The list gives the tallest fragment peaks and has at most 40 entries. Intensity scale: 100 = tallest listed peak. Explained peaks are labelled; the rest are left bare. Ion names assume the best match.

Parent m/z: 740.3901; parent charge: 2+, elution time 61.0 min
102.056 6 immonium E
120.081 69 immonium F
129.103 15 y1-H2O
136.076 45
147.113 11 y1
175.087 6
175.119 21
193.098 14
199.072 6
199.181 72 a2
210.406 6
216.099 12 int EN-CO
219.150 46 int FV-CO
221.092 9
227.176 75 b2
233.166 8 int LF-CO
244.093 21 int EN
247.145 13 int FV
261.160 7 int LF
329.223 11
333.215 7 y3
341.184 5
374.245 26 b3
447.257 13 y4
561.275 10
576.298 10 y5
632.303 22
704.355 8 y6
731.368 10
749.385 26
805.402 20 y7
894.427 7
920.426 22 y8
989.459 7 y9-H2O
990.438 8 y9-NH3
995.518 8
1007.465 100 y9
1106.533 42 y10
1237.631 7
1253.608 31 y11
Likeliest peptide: LLFVSDTQENSVK - 0.99
Mods: none
Formula: C65H106N16O23
Precursor error: +2.7 ppm
Intensity explained: 75%
Cleavages seen: 10 of 12
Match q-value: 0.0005
Protein match: Dehydrogenase (CD630_32510, Q17ZZ6)
Measured neutral mass: 1478.766 Da

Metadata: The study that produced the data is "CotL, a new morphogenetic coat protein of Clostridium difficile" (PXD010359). In terms of species, the sample is from Clostridioides difficile 630. Sample conditions: strain: 630; material: spores; extract: total spore proteins, urea 8 M. Enzymatic digestion was performed using trypsin. Tandem mass spectra were obtained on Q Exactive HF by means of HCD fragmentation.